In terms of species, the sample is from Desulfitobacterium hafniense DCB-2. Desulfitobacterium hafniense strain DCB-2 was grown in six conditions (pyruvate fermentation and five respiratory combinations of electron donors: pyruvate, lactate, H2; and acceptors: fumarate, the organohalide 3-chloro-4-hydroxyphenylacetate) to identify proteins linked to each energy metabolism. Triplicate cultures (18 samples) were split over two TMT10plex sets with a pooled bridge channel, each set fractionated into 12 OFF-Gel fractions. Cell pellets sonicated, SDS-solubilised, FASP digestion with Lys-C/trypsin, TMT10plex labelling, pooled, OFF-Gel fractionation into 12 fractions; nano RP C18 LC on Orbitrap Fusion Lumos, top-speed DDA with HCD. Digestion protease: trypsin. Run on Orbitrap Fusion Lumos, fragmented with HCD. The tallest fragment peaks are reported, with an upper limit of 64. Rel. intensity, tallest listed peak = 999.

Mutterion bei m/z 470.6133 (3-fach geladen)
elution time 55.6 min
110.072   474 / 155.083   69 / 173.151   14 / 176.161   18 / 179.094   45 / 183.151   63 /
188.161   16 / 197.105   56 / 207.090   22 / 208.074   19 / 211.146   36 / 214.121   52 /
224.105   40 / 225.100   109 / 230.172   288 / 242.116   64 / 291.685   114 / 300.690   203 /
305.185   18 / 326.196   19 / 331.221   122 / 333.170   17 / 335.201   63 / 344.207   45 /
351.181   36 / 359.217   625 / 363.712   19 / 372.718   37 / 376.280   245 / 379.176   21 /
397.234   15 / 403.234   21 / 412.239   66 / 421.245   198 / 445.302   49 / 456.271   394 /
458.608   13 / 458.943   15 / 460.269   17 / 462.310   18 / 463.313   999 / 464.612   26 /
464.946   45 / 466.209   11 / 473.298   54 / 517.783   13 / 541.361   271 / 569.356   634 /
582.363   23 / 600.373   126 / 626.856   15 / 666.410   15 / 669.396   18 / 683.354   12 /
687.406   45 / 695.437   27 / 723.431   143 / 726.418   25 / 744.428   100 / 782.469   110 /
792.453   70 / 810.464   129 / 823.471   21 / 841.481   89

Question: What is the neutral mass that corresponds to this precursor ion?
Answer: 1408.818 Da, from (m/z − 1.00728) × 3.

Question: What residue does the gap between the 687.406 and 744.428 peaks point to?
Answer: The gap equals 57.022 and corresponds to glycine (G), which has a residue mass of 57.021.

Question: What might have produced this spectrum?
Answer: [TMT6plex]-EPLPGSHSK[TMT6plex]
Match probability: 99%
Next best: -

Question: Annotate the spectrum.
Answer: 110.072 is imm(H), 155.083 is PG internal, 183.151 is PL-CO internal, 197.105 is SH-CO internal, 207.090 is SH-H2O internal, 211.146 is PL internal, 224.105 is PGS-H2O internal, 225.100 is SH internal, 230.172 is intact tag, 242.116 is PGS internal, 291.685 is y(3)-H2O(2+), 300.690 is y(3)(2+), 331.221 is a(1), 335.201 is y(4)-H2O(2+), 344.207 is y(4)(2+), 359.217 is b(1), 363.712 is y(5)-H2O(2+), 372.718 is y(5)(2+), 376.280 is y(1), 379.176 is PGSH internal, 412.239 is y(6)-H2O(2+), 421.245 is y(6)(2+), 445.302 is y(2)-H2O, 456.271 is b(2), 463.313 is y(2), 464.612 is precursor-H2O(3+), 466.209 is PGSHS internal, 517.783 is b(8)(2+), 541.361 is a(3), 569.356 is b(3), 582.363 is y(3)-H2O, 600.373 is y(3), 666.410 is b(4), 669.396 is y(4)-H2O, 687.406 is y(4), 695.437 is a(5), 723.431 is b(5), 726.418 is y(5)-H2O, 744.428 is y(5), 782.469 is a(6), 792.453 is b(6)-H2O, 810.464 is b(6), 823.471 is y(6)-H2O, 841.481 is y(6)

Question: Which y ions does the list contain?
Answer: y1, y2, y3, y4, y5 and y6.